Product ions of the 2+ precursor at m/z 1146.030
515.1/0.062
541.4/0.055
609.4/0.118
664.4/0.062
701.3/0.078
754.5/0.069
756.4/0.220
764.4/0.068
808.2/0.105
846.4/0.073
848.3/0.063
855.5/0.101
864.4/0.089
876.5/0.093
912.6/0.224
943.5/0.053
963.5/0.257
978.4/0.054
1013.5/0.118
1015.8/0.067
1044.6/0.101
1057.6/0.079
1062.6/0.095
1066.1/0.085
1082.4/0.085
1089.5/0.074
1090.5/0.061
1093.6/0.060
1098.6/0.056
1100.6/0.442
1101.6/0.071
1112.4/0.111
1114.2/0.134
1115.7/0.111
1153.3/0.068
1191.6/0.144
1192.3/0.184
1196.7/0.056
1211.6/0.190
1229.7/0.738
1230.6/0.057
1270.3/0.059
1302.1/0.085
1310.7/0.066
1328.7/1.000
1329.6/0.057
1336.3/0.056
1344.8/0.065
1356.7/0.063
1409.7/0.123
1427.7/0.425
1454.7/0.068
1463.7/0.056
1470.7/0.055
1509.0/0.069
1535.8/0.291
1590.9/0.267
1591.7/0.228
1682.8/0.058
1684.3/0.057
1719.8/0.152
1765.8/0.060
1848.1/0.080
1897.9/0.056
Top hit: WADAGAEYVVESTGVFTTMEK
Match confidence: 0.99
Modified residues: none
Bonds covered: 12 of 20
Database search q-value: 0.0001
Protein's organism: Gallus gallus
Peaks accounted for: 609.4 [y5] | 701.3 [b7] | 756.4 [y6] | 846.4 [b8-H2O] | 855.5 [y7] | 864.4 [b8] | 912.6 [y8] | 963.5 [b9] | 1013.5 [y9] | 1044.6 [b10-H2O] | 1062.6 [b10] | 1100.6 [y10] | 1101.6 [y10+i] | 1191.6 [b11] | 1211.6 [y11-H2O] | 1229.7 [y11] | 1230.6 [y11+i] | 1310.7 [y12-H2O] | 1328.7 [y12] | 1329.6 [y12+i] | 1409.7 [y13-H2O] | 1427.7 [y13] | 1535.8 [b15] | 1590.9 [y14] | 1591.7 [y14+i] | 1682.8 [b16] | 1719.8 [y15] | 1765.8 [b17-H2O] | 1848.1 [y17]

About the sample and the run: The sample comes from Gallus gallus. Conditions of this sample: material: spermatozoa. The protease used was trypsin. Spectra from LTQ Orbitrap Velos. MS2 resolution: low (0.5 m/z tolerance).